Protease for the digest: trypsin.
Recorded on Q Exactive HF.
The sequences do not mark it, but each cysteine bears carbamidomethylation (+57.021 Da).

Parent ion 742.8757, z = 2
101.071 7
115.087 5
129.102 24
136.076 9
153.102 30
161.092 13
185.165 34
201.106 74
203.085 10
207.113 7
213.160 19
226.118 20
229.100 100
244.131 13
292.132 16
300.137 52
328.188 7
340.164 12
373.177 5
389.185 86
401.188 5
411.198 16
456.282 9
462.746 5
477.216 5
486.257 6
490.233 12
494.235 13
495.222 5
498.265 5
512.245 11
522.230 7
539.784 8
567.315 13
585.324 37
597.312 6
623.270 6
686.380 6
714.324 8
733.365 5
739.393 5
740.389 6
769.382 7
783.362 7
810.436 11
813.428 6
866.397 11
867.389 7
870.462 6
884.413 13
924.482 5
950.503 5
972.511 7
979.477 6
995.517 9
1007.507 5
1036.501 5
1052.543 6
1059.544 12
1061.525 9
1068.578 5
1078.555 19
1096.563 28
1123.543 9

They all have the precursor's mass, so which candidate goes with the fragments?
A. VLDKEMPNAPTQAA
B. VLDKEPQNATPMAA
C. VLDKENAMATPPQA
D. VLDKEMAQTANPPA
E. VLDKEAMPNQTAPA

Final answer: B, VLDKEPQNATPMAA. Totals of matched b and y ions: 7 for A, 15 for B, 4 for C, 5 for D and 4 for E.

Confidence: 0.99
Explained peaks:
mz,ion
161.092,y2
292.132,y3
389.185,y4
490.233,y5
213.160,b2
328.188,b3
456.282,b4
585.324,b5
810.436,b7
924.482,b8
462.746,b8^2+
995.517,b9
498.265,b9^2+
1096.563,b10
597.312,b11^2+
567.315,b5-H2O
1078.555,b10-H2O
539.784,b10-H2O^2+
185.165,a2
300.137,int PMA
340.164,int PQN
401.188,int ATPM
411.198,int PQNA
486.257,int LDKE
512.245,int PQNAT
101.071,immonium Q